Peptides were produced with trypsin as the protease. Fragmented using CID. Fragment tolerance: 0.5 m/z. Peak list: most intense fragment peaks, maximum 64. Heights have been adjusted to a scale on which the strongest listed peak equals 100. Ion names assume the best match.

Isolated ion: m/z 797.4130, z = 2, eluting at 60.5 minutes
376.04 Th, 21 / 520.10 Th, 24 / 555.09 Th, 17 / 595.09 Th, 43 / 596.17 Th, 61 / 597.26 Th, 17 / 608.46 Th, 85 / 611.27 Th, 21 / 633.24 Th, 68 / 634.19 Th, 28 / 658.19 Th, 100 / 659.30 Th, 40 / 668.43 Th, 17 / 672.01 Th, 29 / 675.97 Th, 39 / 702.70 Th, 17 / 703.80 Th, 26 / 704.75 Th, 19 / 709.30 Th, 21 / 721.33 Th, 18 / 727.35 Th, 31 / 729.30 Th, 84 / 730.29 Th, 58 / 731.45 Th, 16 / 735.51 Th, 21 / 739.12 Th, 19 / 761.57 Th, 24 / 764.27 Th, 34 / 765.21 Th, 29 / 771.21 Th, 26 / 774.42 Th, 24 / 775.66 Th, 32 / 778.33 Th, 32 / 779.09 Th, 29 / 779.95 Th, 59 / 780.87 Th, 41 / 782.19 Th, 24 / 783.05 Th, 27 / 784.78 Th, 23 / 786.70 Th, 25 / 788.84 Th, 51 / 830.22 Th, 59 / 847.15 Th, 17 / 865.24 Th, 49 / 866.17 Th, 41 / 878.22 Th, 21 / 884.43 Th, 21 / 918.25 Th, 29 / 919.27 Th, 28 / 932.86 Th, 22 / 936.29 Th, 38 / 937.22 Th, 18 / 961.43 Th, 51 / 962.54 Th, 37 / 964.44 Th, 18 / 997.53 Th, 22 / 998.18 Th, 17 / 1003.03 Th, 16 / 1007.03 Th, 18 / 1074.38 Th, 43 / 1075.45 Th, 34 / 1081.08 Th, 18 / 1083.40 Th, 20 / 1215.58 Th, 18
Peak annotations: 658.19 y6+, 729.30 y7+, 830.22 y8+, 961.43 y9+, 1074.38 y10+, 520.10 b5+, 633.24 b6+, 764.27 b7+, 865.24 b8+, 936.29 b9+, 918.25 b9-H2O+, 634.19 b6+ isotope, 659.30 y6+ isotope, 937.22 b9+ isotope, 962.54 y9+ isotope, 1075.45 y10+ isotope
Candidate: AYDAVIMTAPLSDVK - 0.90
Chemical formula: C71H116N16O23S; Calculated mass: 1592.8120 Da; Share of listed intensity explained: 35%; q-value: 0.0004; Order not shown by the fragments: A1-V5, P10-K15